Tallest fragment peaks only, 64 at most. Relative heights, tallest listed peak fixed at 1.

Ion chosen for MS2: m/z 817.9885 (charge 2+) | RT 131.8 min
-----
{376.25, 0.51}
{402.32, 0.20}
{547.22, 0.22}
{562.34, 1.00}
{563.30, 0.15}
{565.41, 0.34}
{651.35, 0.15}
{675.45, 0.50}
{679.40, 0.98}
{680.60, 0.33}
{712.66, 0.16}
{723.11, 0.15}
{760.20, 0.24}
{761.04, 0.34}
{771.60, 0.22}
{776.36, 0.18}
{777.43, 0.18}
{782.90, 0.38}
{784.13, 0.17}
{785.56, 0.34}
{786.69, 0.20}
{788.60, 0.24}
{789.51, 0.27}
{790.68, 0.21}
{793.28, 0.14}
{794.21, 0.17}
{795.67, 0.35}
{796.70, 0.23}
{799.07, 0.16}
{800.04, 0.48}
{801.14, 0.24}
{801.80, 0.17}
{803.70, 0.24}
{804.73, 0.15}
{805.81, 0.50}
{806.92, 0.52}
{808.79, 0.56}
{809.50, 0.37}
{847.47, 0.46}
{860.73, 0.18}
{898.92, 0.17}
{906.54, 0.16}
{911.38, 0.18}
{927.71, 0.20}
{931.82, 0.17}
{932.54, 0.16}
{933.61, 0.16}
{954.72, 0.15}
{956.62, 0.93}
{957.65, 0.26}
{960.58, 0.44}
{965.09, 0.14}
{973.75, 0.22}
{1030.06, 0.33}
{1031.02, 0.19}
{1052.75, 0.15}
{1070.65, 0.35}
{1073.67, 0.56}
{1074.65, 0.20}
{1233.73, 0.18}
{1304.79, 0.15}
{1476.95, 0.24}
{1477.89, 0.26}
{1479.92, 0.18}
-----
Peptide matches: {"[TMT6plex]-TAYNPALIWK[TMT6plex]": "very strong, 99%"}
Molecular formula: C73[13C]8H125N15[15N]2O18 | Calculated monoisotopic mass: 1633.9598 Da | Share of listed intensity explained: 48% | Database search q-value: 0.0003 | Measured neutral mass: 1633.962 Da | Stretches of unproven order: none
Ion assignments:
-----
{376.25, 0.51} (y1)
{402.32, 0.20} (b2)
{547.22, 0.22} (b3-H2O)
{562.34, 1.00} (y2)
{563.30, 0.15} (y2 isotope)
{565.41, 0.34} (b3)
{651.35, 0.15} (a4)
{675.45, 0.50} (y3)
{679.40, 0.98} (b4)
{680.60, 0.33} (unknown)
{712.66, 0.16} (unknown)
{723.11, 0.15} (unknown)
{760.20, 0.24} (unknown)
{761.04, 0.34} (unknown)
{771.60, 0.22} (y4-NH3)
{776.36, 0.18} (b5)
{777.43, 0.18} (unknown)
{782.90, 0.38} (unknown)
{784.13, 0.17} (unknown)
{785.56, 0.34} (unknown)
{786.69, 0.20} (unknown)
{788.60, 0.24} (y4)
{789.51, 0.27} (unknown)
{790.68, 0.21} (unknown)
{793.28, 0.14} (unknown)
{794.21, 0.17} (unknown)
{795.67, 0.35} (unknown)
{796.70, 0.23} (unknown)
{799.07, 0.16} (unknown)
{800.04, 0.48} (unknown)
{801.14, 0.24} (unknown)
{801.80, 0.17} (unknown)
{803.70, 0.24} (unknown)
{804.73, 0.15} (unknown)
{805.81, 0.50} (unknown)
{806.92, 0.52} (unknown)
{808.79, 0.56} (parent-H2O++)
{809.50, 0.37} (unknown)
{847.47, 0.46} (b6)
{860.73, 0.18} (unknown)
{898.92, 0.17} (unknown)
{906.54, 0.16} (unknown)
{911.38, 0.18} (unknown)
{927.71, 0.20} (unknown)
{931.82, 0.17} (unknown)
{932.54, 0.16} (a7)
{933.61, 0.16} (unknown)
{954.72, 0.15} (unknown)
{956.62, 0.93} (y6)
{957.65, 0.26} (y6 isotope)
{960.58, 0.44} (b7)
{965.09, 0.14} (unknown)
{973.75, 0.22} (unknown)
{1030.06, 0.33} (unknown)
{1031.02, 0.19} (unknown)
{1052.75, 0.15} (unknown)
{1070.65, 0.35} (y7)
{1073.67, 0.56} (b8)
{1074.65, 0.20} (b8 isotope)
{1233.73, 0.18} (y8)
{1304.79, 0.15} (y9)
{1476.95, 0.24} (unknown)
{1477.89, 0.26} (unknown)
{1479.92, 0.18} (unknown)
-----

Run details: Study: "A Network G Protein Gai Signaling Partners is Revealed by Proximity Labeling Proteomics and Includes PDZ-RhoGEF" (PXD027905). The sample was prepared from Homo sapiens. The sample was digested using trypsin. Mass spectrometer Orbitrap Fusion, fragmentation CID. Fragment m/z values are accurate only to about 0.5.